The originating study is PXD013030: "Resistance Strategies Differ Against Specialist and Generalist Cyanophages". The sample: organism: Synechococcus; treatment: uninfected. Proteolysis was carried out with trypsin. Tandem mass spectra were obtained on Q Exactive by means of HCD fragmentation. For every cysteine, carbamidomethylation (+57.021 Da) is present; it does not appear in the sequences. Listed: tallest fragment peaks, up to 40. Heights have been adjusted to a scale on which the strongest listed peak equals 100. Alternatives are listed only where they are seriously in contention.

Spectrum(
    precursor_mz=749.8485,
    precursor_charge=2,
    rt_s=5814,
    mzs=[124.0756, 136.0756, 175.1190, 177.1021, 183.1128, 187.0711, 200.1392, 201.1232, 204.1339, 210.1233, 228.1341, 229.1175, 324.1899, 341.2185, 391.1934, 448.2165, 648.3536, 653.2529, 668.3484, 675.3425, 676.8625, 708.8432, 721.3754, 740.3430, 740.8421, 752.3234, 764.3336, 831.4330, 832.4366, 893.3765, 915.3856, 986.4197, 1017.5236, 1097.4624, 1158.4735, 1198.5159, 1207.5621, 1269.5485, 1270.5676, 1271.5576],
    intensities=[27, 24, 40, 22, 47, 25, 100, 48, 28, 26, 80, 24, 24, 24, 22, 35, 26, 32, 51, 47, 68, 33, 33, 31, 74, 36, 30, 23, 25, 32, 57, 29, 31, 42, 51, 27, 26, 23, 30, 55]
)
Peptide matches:
  QVLGN(deam)AYVM(ox)DSER, secure
Elemental formula: C62H99N17O24S
Cleavages seen: 8 of 12
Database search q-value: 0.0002
Fragment annotation: 136.0756 imm. Y | 175.1190 y1 | 187.0711 int N(deam)A | 200.1392 a2 | 210.1233 b2-H2O | 228.1341 b2 | 324.1899 b3-NH3 | 341.2185 b3 | 391.1934 y3 | 653.2529 y5 | 740.8421 parent-H2O++ | 752.3234 y6 | 915.3856 y7 | 986.4197 y8 | 1158.4735 y10 | 1207.5621 y11-CH4SO | 1271.5576 y11